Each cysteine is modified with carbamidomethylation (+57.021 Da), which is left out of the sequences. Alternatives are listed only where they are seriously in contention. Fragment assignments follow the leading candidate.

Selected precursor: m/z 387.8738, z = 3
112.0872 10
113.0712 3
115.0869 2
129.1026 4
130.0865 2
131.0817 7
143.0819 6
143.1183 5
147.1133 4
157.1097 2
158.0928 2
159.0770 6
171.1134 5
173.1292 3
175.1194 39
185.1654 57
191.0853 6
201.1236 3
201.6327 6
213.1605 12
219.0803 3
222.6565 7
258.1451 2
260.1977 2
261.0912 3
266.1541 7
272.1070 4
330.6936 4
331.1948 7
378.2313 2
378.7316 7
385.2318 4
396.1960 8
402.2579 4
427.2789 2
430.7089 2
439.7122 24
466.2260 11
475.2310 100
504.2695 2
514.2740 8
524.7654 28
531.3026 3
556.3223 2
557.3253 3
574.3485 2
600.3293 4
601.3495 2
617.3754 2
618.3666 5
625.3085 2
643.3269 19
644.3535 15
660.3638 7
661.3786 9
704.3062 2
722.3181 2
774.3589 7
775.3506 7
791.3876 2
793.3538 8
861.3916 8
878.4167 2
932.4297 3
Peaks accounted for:
- y1, 175.12
- y3, 402.26
- y3++, 201.63
- y4, 531.30
- y4++, 266.15
- y6, 791.39
- y6++, 396.20
- y7, 878.42
- y7++, 439.71
- y8++, 475.23
- y9++, 524.77
- b2, 213.16
- y1-H2O, 157.11
- y1-NH3, 158.09
- y3-NH3, 385.23
- y4-NH3, 514.27
- y6-NH3, 774.36
- y7-NH3, 861.39
- y7-H2O++, 430.71
- y8-NH3, 932.43
- y8-H2O++, 466.23
- a2, 185.17
- internal-AS-CO, 131.08
- internal-VA-CO, 143.12
- internal-AS, 159.08
- internal-VA, 171.11
- internal-SM-CO, 191.09
- internal-SM, 219.08
- internal-VAS, 258.15
- internal-ME, 261.09
- imm(R-NH3), 112.09
Peptide call: LVASMEEARR [0.99]
PTMs: none; Chemical formula: C47H84N16O16S; Intensity explained: 72%; Cleavages seen: 7 of 9; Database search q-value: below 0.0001; Species: Homo sapiens

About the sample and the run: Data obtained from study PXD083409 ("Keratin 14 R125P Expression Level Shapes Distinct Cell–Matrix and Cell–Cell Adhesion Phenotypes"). The sample material stems from Homo sapiens. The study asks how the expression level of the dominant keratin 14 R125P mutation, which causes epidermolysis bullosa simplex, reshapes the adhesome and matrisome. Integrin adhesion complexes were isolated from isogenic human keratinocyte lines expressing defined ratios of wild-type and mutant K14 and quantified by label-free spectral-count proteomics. Sample details: material: integrin adhesion complexes from keratinocytes; time: 72 h culture; extract: DTBP-crosslinked integrin adhesion complex isolation, in-gel trypsin digestion. The digesting enzyme was trypsin. The instrument in this experiment was Q Exactive HF.